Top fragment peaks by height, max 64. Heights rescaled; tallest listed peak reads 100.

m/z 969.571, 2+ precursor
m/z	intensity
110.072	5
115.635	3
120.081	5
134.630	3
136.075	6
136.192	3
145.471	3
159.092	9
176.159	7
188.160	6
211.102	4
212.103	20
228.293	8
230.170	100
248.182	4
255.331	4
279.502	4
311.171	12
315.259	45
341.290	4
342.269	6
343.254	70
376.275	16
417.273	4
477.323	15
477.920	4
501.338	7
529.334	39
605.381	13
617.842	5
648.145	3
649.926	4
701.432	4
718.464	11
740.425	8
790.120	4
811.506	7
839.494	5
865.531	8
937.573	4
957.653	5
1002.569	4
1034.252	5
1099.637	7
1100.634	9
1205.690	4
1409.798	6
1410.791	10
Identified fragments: y1 +K(+229.16) = 376.275, y2 +T = 477.323, y3 +Q = 605.381, y4 +L = 718.464, y5 +F = 865.531, y7 +YA = 1099.637, y10 +PNV = 1409.798, b1 +(+229.16)-I = 343.254, b2 +W = 529.334, b4 +PN = 740.425, b5 +V = 839.494, b6 +Y = 1002.569, y4-NH3 = 701.432, a1 = 315.259, a2 = 501.338, a5 = 811.506, internal-PN = 212.103, internal-PNV = 311.171, imm. F = 120.081, imm. Y = 136.075, imm. W = 159.092, cleaved tag = 230.170, y7 isotope = 1100.634, y10 isotope = 1410.791
Sequence: (+229.16)-IWPNVYAFLQTK(+229.16)
How sure: 0.99
PTMs: a TMT 6/10/11-plex tag on the N-terminus and a TMT 6/10/11-plex tag on K12 | Cleavages seen: 10 of 11 | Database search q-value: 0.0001 | Source protein: Adenylate kinase 3 (A0A5F9C581) | Protein positions: 164-175 | Precursor neutral mass: 1937.127 Da | Stretches of unproven order: P3-N4

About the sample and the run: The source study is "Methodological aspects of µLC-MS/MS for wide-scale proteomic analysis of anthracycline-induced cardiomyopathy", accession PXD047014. The analysed material came from Oryctolagus cuniculus. The sample: strain: New Zealand White; material: left ventricular myocardium; tmt channels: daunorubicin-treated and saline control, 3 animals each. Cleavage enzyme: trypsin. The fragmentation method was HCD, and the measurements were made on Q Exactive.